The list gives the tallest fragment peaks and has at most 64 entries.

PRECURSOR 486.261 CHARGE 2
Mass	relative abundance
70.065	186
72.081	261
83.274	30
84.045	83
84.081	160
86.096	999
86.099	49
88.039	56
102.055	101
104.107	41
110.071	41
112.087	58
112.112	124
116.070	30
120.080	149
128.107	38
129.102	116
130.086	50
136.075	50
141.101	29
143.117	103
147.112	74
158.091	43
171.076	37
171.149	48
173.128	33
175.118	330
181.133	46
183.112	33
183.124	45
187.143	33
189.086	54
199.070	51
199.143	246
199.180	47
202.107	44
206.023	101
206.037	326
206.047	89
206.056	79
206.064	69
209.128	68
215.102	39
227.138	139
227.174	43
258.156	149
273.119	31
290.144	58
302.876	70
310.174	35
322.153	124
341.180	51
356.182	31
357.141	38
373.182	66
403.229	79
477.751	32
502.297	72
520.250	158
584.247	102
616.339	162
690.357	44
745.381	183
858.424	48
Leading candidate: (+26.02)-LSENVIDR [0.60]
Identified fragments:
175.118 y1
290.144 y2
403.229 y3
502.297 y4
616.339 y5
745.381 y6
227.138 b2
356.182 b3
158.091 y1-NH3
273.119 y2-NH3
209.128 b2-H2O
112.112 a1
199.143 a2
477.751 precursor-NH3++
72.081 imm V
84.045 imm E-H2O
86.096 imm L/I
88.039 imm D
102.055 imm E
112.087 imm R-NH3

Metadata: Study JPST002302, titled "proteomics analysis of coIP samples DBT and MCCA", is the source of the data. The sample was taken from Mus musculus. Conditions of this sample: genotype: wild type; treatment: anti-DBT antibody pull-down. Digestion of the proteins employed trypsin. Acquisition details: instrument Q Exactive, fragmentation HCD.